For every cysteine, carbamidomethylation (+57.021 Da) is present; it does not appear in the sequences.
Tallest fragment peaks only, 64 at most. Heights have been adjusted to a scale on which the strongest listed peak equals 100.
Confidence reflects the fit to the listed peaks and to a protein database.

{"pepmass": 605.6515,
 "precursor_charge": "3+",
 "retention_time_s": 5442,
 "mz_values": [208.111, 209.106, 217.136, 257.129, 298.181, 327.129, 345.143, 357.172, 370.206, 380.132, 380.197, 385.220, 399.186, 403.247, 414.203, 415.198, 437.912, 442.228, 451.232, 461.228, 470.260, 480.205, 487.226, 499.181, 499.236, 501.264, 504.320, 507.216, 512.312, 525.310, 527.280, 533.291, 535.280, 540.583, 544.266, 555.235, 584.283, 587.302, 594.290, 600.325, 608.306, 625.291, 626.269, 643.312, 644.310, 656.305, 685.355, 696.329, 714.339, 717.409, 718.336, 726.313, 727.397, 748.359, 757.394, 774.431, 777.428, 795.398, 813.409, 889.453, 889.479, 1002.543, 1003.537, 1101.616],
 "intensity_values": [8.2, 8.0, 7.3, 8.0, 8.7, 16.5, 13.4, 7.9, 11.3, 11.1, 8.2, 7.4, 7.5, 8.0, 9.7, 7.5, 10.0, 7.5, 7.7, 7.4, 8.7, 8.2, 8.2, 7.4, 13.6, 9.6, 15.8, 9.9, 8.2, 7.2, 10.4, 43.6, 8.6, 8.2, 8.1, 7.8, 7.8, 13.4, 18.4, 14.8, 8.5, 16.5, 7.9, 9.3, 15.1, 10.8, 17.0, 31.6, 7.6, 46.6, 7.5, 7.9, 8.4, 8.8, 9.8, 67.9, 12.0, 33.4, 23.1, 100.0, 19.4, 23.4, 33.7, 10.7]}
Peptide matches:
- GATDINAAVLDGIAMLNR, probability 90%
Matched intensity: 52% | Bond coverage: 8 of 17 | Source protein: Inter-alpha-trypsin inhibitor heavy chain H3-like (LOC115150234, A0A674A2F1) | Position in protein: 345-362 | Precursor neutral mass: 1813.933 Da
Matched peaks: 889.453 y8, 774.431 y7, 717.409 y6, 533.291 y4, 795.398 b9-H2O, 696.329 b8-H2O, 1002.543 y9, 813.409 b9, 327.129 b4-H2O, 625.291 b7-H2O, 345.143 b4, 587.302 y5-NH3, 1101.616 y10, 757.394 y7-NH3, 643.312 b7, 727.397 y14-NH3^2+, 626.269 b7-NH3, 555.235 b6-NH3, 714.339 b8, 385.220 y3-NH3

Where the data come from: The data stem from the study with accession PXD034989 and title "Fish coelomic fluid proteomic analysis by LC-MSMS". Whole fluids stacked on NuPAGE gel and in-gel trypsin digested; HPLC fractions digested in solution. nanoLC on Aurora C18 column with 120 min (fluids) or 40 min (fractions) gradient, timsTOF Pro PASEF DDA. Digest: trypsin. Instrument of acquisition: timsTOF Pro.